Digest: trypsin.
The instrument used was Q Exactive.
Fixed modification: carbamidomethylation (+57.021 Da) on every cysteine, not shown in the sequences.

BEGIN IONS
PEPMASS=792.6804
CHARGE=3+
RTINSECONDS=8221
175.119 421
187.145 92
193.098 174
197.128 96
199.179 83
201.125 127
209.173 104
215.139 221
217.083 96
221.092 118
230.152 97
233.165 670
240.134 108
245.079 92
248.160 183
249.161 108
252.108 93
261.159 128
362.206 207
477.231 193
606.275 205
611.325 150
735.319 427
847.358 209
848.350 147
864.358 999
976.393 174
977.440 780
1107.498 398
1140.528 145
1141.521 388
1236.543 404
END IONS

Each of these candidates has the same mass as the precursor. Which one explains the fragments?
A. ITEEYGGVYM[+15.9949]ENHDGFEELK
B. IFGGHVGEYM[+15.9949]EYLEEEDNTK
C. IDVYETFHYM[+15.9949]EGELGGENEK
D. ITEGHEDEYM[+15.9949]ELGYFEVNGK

B, that is, IFGGHVGEYM[+15.9949]EYLEEEDNTK. b and y ions matched in the spectrum: 1 for A, 12 for B, 0 for C and 1 for D.

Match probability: 0.99
Labelled peaks: y2 248.160 | y3 362.206 | y4 477.231 | y5 606.275 | y6 735.319 | y7 864.358 | y8 977.440 | y9 1140.528 | b2 261.159 | b6 611.325 | b10 1107.498 | b11 1236.543 | y2-H2O 230.152 | a2 233.165 | ED-CO internal 217.083 | ED internal 245.079 | GGH internal 252.108